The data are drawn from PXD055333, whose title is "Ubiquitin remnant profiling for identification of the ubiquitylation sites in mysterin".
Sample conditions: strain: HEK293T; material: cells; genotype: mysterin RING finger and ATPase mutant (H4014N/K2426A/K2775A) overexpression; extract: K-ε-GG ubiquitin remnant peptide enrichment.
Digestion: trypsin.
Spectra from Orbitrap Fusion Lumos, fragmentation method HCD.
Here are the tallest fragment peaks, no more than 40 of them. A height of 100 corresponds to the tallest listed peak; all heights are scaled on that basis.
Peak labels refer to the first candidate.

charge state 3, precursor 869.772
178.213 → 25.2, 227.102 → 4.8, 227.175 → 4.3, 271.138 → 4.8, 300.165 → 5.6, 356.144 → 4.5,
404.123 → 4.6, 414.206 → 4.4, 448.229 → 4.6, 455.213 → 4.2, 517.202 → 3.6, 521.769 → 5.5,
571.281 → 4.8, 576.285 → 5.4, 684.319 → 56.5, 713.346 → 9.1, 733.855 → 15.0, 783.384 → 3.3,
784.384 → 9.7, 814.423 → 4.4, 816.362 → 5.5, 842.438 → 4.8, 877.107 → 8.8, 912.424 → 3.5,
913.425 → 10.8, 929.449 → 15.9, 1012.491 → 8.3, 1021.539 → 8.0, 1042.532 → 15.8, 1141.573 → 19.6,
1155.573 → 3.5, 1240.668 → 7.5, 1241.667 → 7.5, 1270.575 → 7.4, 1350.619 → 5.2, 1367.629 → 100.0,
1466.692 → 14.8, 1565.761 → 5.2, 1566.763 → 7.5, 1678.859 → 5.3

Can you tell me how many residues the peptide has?
The peptide has 21 residues.

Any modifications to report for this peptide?
Yes. To report: a diglycine remnant of ubiquitin on K2 and carbamidomethylation on C4.

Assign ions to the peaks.
| m/z | ion |
|---|---|
| 448.229 | y3 +SWR |
| 576.285 | y4 +Q |
| 713.346 | y5 +H |
| 784.384 | y6 +A |
| 913.425 | y7 +E |
| 1012.491 | y8 +V |
| 1270.575 | y10 +EE |
| 1367.629 | y11 +P |
| 684.319 | y11(2+) |
| 1466.692 | y12 +V |
| 733.855 | y12(2+) |
| 1565.761 | y13 +V |
| 783.384 | y13(2+) |
| 1678.859 | y14 +L |
| 300.165 | b2 +GK[+114.0429] |
| 414.206 | b3 +N |
| 816.362 | b6 +C[+57.0215]EL |
| 929.449 | b7 +L |
| 1042.532 | b8 +L |
| 521.769 | b8(2+) |
| 1240.668 | b10 +VV |
| 1350.619 | y11-NH3 |
| 912.424 | b7-NH3 |
| 227.102 | internal PE |
| 227.175 | internal LL |
| 356.144 | internal PEE |
| 404.123 | internal NC[+57.0215]E |
| 455.213 | internal VPEE |
| 517.202 | internal NC[+57.0215]EL |
| 1241.667 | b10 isotope |
| 1566.763 | y13 isotope |

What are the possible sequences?
GK[+114.0429]NC[+57.0215]ELLLVVPEEVEAHQSWR
Confidence in the match: 99%
Could also be: none found

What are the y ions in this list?
y3, y4, y5, y6, y7, y8, y10, y11, y12, y13 and y14.

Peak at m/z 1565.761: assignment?
m/z 1565.761 is identified as y13, representing the last 13 residues (VVPEEVEAHQSWR), charge 1+.